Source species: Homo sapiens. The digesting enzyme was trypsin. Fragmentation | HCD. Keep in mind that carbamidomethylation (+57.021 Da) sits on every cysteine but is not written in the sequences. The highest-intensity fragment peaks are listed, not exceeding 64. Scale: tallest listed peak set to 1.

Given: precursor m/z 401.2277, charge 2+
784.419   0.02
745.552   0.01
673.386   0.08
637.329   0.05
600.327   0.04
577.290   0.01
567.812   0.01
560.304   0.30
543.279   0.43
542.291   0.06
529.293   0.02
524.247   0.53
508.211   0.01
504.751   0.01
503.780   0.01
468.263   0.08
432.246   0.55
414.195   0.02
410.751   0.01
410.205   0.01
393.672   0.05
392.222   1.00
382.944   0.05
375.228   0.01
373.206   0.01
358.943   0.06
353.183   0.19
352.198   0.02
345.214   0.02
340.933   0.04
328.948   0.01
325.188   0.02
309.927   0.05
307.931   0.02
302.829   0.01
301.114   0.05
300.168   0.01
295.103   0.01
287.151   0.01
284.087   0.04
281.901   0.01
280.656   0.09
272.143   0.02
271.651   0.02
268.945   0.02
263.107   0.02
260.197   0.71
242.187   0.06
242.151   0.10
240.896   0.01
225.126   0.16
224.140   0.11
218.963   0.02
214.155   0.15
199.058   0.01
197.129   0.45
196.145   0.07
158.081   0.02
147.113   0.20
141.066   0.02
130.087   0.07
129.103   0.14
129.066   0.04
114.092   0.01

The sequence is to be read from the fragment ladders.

Precursor record: m/z 401.2277 | charge 2+ | neutral mass 800.441 Da.

Starting from water plus a proton (19.018), the y series reads from the C-terminus:
y1 147.113: +128.095 = K
y2 260.197: +113.084 = L/I
y3 375.228: +115.031 = D
y4 432.246: +57.018 = G
y5 560.304: +128.058 = Q
y6 673.386: +113.082 = L/I
Between the last y ion and the whole peptide (MH+): 128.06 = Q

Calculated mass 800.439 Da; matched peptide QLQGDLK. Note that the steps do not separate L from I.

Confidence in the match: 99%
Peak labels: {"129.103": "y1-H2O", "130.087": "y1-NH3", "147.113": "y1", "214.155": "a2", "224.140": "b2-H2O", "225.126": "b2-NH3", "242.151": "b2", "242.187": "y2-H2O", "260.197": "y2", "271.651": "y5-H2O++", "272.143": "y5-NH3++", "280.656": "y5++", "301.114": "internal-QGD", "352.198": "b3-H2O", "353.183": "b3-NH3", "375.228": "y3", "392.222": "prec-H2O++", "410.205": "b4-NH3", "432.246": "y4", "524.247": "b5-H2O", "542.291": "y5-H2O", "543.279": "y5-NH3", "560.304": "y5", "637.329": "b6-H2O", "673.386": "y6"}